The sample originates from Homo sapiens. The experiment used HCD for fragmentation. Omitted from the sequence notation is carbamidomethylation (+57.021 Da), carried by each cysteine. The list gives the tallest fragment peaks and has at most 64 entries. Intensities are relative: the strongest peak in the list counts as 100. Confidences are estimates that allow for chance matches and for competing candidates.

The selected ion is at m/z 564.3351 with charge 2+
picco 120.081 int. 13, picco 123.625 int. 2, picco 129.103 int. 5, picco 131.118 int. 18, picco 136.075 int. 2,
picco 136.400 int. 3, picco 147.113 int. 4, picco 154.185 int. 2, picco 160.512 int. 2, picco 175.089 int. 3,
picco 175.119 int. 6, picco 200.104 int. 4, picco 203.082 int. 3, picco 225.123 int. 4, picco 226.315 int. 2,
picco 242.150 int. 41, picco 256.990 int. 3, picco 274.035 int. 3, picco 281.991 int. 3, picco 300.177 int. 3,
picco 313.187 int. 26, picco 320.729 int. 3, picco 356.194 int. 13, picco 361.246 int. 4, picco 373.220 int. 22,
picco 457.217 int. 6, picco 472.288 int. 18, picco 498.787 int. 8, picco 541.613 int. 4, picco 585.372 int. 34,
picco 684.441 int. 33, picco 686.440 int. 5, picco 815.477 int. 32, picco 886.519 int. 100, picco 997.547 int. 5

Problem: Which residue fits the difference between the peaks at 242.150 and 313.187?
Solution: gap=71.037; residue=alanine (A); residue mass=71.037

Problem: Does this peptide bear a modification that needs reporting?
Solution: No modifications to list.

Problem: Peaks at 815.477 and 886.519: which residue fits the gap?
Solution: The residue matching the gap of 71.042 is alanine (A), residue mass 71.037.

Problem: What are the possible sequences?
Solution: IQAMVIVPTR
ID confidence: 0.99

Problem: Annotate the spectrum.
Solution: y1 (175.12); int(QA) (200.10); b2-NH3 (225.12); b2 (242.15); b3 (313.19); y3-NH3 (356.19); y3 (373.22); y4 (472.29); y9-H2O^2+ (498.79); y5 (585.37); y6 (684.44); y7 (815.48); y8 (886.52); y9-NH3 (997.55)

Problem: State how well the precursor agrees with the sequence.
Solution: Calculated m/z: 564.3339; error: +2.1 ppm.

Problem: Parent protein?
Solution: Probable ATP-dependent RNA helicase DDX6 (DDX6, P26196), residues 165 to 174.

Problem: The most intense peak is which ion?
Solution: You are looking at y8 at m/z 886.519, which corresponds to the last 8 residues (AMVIVPTR), charge 1+.